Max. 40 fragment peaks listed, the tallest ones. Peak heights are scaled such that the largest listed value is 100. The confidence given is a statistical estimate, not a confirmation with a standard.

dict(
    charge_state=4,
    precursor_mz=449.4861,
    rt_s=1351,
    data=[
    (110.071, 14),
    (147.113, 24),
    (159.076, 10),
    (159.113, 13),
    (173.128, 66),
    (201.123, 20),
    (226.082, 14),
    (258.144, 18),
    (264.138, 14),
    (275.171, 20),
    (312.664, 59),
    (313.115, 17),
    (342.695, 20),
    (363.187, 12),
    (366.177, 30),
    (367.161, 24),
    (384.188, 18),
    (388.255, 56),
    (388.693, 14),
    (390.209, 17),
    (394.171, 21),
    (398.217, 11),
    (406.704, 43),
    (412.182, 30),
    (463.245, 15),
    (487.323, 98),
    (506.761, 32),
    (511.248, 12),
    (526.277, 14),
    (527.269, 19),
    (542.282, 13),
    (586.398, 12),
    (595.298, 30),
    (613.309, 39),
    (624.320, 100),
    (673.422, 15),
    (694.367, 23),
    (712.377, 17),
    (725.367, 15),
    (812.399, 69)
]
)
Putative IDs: {"IFHGASVASISTPHSQR": "confident"}
Elemental formula: C78H123N25O24
Calculated mass: 1793.9173 Da
Explained intensity: 60%
Bond coverage: 11 of 16
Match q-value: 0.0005
Precursor neutral mass: 1793.915 Da
Cleavage: one end was not made by the enzyme
Order taken from the database: I1-H3, G4-A5, S15-R17
Fragment ions: y5 (624.32); y7 (812.40); int(SI-CO) (173.13); y5++ (312.66); y7++ (406.70); b6 (613.31); y9++ (506.76); b6-H2O (595.30); b7-H2O (694.37); int(SI) (201.12); y4 (527.27); int(ASV) (258.14); b7 (712.38); y3 (390.21); y6 (725.37); y8++ (463.25); y4++ (264.14); b5 (526.28); H immonium (110.07); y10++ (542.28); y6++ (363.19); b3 (398.22); int(AS) (159.08)

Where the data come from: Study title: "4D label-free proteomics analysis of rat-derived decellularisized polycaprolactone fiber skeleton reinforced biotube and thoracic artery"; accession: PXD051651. The sample under study is from Rattus norvegicus. Conditions of this sample: material: decellularized polycaprolactone fiber reinforced biotube. Digestion of the proteins employed trypsin. Acquisition: HCD on Orbitrap Fusion.